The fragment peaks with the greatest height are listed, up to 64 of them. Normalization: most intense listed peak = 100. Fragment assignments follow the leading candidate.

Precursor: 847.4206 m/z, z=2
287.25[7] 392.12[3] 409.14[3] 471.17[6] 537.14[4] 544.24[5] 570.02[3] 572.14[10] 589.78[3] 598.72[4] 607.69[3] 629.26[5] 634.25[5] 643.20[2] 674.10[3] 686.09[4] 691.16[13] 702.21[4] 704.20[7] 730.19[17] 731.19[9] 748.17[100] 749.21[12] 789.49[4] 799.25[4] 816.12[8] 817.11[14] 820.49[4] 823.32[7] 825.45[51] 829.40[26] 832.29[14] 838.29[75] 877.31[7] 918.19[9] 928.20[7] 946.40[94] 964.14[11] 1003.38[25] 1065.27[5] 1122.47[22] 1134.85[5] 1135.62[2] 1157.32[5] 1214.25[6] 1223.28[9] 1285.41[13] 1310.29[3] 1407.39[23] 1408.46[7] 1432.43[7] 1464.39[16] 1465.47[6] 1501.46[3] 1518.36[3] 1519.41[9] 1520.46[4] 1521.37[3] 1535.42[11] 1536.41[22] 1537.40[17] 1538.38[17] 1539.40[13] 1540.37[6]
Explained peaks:
mz,ion
392.12,y3-NH3
409.14,y3
471.17,b3
537.14,y5
544.24,a4
572.14,b4
629.26,b5
674.10,y7-NH3
691.16,y7
702.21,a6
704.20,y15^2
730.19,b6
731.19,b6 13C
748.17,y8
749.21,y8 13C
799.25,b7-H2O
817.11,b7
838.29,prec-H2O^2
877.31,y9
918.19,a8
928.20,b8-H2O
946.40,b8
964.14,y10
1003.38,b9
1065.27,y11
1122.47,y12
1157.32,b11
1214.25,b12
1223.28,y13
1285.41,b13
1310.29,y14
1407.39,y15
1408.46,y15 13C
1432.43,b14
1501.46,b15-H2O
1519.41,b15
1520.46,b15 13C
Suggested sequence: [TMT6plex]-GPSTGTSEGPGGAFSR
Certainty: very strong
Molecular formula: C68[13C]4H113N20[15N]O26
Monoisotopic mass: 1692.8270 Da
Precursor mass error: -0.2 ppm
Cleavages seen: 14 of 15
From protein: WASH complex subunit 1 (Washc1, Q8VDD8)
Order not fixed by the main ion series: P10-G11

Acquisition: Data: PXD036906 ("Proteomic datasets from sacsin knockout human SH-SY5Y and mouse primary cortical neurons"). The sample derives from Mus musculus. The digest was prepared with trypsin. Ions fragmented via CID. Fragment masses are of low resolution, good to about 0.5 m/z.